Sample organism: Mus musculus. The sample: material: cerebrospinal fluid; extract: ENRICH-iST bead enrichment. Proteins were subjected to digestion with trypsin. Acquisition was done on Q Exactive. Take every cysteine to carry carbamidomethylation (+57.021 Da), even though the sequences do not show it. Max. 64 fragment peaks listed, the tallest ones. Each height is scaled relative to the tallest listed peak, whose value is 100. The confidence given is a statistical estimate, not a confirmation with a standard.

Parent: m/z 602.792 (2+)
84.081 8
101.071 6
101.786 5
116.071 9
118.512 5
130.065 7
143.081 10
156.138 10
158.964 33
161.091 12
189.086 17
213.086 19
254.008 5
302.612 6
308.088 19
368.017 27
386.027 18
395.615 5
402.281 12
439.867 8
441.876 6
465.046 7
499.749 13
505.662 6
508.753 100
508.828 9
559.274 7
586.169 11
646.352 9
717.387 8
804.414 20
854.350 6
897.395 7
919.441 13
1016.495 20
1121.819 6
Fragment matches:
84.081: imm K-NH3
161.091: a2
189.086: b2
213.086: int(PD)
402.281: y3
499.749: y9-H2O++
508.753: y9++
559.274: y10++
646.352: y5
717.387: y6
804.414: y7
919.441: y8
1016.495: y9
Match: STPDSAEDVRK
Confidence: 99%
Molecular formula: C48H81N15O21
Intensity explained: 53%
Cleavages seen: 7 of 10
Protein: Alpha-2-HS-glycoprotein (Ahsg, P29699)
Species: Mus musculus
Precursor neutral mass: 1203.569 Da
Specificity: one end was not made by the enzyme